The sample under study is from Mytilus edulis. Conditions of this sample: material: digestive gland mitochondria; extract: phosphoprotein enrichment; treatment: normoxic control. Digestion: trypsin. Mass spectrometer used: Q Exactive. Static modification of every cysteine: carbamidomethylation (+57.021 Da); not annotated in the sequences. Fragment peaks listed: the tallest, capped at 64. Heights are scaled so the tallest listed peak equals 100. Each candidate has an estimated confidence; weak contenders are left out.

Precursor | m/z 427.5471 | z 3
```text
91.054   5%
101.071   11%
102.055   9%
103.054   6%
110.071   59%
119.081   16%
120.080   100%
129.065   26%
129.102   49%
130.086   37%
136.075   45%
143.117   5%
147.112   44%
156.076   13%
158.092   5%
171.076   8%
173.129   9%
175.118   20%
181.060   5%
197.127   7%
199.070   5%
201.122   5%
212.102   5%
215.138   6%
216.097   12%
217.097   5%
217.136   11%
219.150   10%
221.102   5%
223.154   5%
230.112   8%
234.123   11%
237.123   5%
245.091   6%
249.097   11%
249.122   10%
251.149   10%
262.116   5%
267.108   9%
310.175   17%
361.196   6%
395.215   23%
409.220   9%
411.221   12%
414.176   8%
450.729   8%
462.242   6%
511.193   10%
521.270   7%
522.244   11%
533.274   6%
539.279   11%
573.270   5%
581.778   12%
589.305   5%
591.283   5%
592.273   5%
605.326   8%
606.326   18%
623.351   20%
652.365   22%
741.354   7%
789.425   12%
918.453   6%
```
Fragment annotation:
y1 +K	147.112
y2 +Y	310.175
y3 +T	411.221
y4 +Q	539.279
y5 +L	652.365
y6 +H	789.425
y6^2	395.215
y7 +E	918.453
y8^2 +F	533.274
b2 +TN	216.097
y1-H2O	129.102
y1-NH3	130.086
y4-H2O	521.270
y7-H2O^2	450.729
y9-NH3^2	581.778
b2-NH3	199.070
internal-QT-H2O	212.102
internal-HL-CO	223.154
internal-QT	230.112
internal-NF-CO	234.123
internal-EH-H2O	249.097
internal-HL	251.149
internal-NF	262.116
internal-EH	267.108
internal-FEH	414.176
Q immonium	101.071
E immonium	102.055
H immonium	110.071
F immonium	120.080
Y immonium	136.075
Sequences that fit:
1) TNFEHLQTYK (99%)
Modifications: none; Molecular formula: C58H85N15O18; Error: -0.2 ppm; Bonds covered: 8 of 9; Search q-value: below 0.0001; From protein: GPR158/179 extracellular domain-containing protein (MEDL_55765, A0A8S3UBG0); Protein positions: 647-656; Measured neutral mass: 1279.619 Da